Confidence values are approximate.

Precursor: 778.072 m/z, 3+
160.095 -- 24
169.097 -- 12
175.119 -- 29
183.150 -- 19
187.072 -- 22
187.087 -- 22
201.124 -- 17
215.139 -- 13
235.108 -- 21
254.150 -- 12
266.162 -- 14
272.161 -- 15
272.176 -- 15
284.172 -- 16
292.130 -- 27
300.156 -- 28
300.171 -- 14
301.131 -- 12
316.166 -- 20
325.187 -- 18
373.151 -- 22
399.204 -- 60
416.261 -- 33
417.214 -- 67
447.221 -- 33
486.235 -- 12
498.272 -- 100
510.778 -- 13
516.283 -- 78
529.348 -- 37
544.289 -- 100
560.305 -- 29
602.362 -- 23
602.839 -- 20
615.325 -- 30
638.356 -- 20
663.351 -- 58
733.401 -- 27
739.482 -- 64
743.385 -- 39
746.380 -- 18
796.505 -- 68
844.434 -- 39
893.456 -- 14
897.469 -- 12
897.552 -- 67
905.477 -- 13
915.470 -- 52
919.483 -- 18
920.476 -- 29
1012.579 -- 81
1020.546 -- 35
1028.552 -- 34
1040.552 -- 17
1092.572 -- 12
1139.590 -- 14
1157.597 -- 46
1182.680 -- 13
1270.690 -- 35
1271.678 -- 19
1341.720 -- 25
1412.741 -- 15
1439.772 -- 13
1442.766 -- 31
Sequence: ADIWSFGITAIELATGAAPYHK
Confidence: secure, 99%
Mods: none
Molecular formula: C109H162N26O31
Share of listed intensity explained: 30%
Measured neutral mass: 2331.194 Da
What each peak is:
284.172: y2
544.289: y4
615.325: y5
743.385: y7
844.434: y8
915.470: y9
1028.552: y10
1157.597: y11
1270.690: y12
1341.720: y13
1442.766: y14
187.072: b2
300.156: b3
486.235: b4
266.162: y2-H2O
1139.590: y11-H2O
272.161: a3
292.130: internal-SFG

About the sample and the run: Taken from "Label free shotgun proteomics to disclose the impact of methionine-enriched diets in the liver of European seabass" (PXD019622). The material is from Dicentrarchus labrax. Sample details: material: liver; time: 85 days of feeding. Cleavage enzyme: trypsin. Analysis was carried out on Q Exactive.